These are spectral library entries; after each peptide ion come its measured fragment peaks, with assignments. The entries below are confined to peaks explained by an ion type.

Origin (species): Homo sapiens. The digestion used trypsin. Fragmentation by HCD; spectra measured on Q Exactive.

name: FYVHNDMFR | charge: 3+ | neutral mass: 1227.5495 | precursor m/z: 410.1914
Mz:104.053 | relInt:3.9 | id:imm(M)
Mz:110.072 | relInt:39.8 | id:imm(H)
Mz:112.087 | relInt:1.6 | id:imm(R-17)
Mz:120.081 | relInt:100.0 | id:imm(F)
Mz:136.076 | relInt:33.0 | id:imm(Y)
Mz:158.092 | relInt:3.4 | id:y1-17
Mz:175.119 | relInt:13.2 | id:y1
Mz:209.140 | relInt:2.6 | id:internal-VH-28
Mz:230.077 | relInt:2.0 | id:internal-ND
Mz:237.134 | relInt:5.4 | id:internal-VH
Mz:252.109 | relInt:3.1 | id:internal-HN
Mz:283.144 | relInt:4.9 | id:a2
Mz:305.161 | relInt:3.5 | id:y2-17
Mz:322.187 | relInt:3.2 | id:y2
Mz:361.117 | relInt:1.8 | id:internal-NDM
Mz:367.135 | relInt:2.5 | id:internal-HND
Mz:400.196 | relInt:2.0 | id:internal-YVH
Mz:401.669 | relInt:2.9 | id:y6-17^2+
Mz:453.227 | relInt:9.9 | id:y3
Mz:459.716 | relInt:1.6 | id:y7^2+
Mz:568.253 | relInt:5.2 | id:y4
Mz:665.270 | relInt:2.7 | id:y5-17
Mz:682.297 | relInt:19.5 | id:y5
Mz:819.355 | relInt:8.5 | id:y6
END
Confidence: very high, 99%